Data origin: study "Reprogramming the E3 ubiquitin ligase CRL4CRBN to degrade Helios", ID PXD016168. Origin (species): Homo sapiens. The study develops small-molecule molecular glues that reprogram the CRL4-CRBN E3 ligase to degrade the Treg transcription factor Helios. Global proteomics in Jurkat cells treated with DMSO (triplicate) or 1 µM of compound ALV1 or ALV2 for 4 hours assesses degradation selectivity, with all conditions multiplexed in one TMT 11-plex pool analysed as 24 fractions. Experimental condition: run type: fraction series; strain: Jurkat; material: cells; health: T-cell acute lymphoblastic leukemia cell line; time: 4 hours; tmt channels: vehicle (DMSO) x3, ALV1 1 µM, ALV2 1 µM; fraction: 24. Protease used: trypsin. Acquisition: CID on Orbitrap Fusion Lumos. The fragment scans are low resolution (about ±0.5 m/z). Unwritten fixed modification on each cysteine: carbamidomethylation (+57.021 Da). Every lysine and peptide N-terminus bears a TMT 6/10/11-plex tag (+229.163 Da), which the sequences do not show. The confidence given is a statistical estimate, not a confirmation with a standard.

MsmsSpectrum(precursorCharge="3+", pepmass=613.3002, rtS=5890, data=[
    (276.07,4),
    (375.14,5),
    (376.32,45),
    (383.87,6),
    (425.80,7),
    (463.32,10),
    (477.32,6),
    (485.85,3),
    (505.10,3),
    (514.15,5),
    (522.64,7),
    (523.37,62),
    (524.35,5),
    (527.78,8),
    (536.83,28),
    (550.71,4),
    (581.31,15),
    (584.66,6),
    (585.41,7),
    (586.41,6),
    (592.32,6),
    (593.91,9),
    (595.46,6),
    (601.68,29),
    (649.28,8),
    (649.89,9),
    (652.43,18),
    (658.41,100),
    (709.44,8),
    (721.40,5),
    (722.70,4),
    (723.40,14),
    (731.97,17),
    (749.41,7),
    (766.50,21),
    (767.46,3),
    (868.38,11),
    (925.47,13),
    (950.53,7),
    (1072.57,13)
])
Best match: DMSGTM[+15.9949]GFNEFK (confidence 65%); alternatively DM[+15.9949]SGTMGFNEFK (confidence 30%)
The site of the modification is ambiguous.
Protein: Sorcin (SRI, P30626)
Precursor neutral mass: 1836.879 Da
Annotation (best match):
mz,ion
376.32,y1
383.87,y4(2+)
425.80,b6-H2O(2+)
463.32,b7(2+)
485.85,y6(2+)
523.37,y2
524.35,y2 M+1
527.78,b8-H2O(2+)
536.83,b8(2+)
592.32,a4
593.91,b9(2+)
649.28,b10-H2O(2+)
652.43,y3
658.41,b10(2+)
721.40,b5
731.97,b11(2+)
749.41,y4-NH3
766.50,y4
767.46,y4 M+1
868.38,b6
925.47,b7
1072.57,b8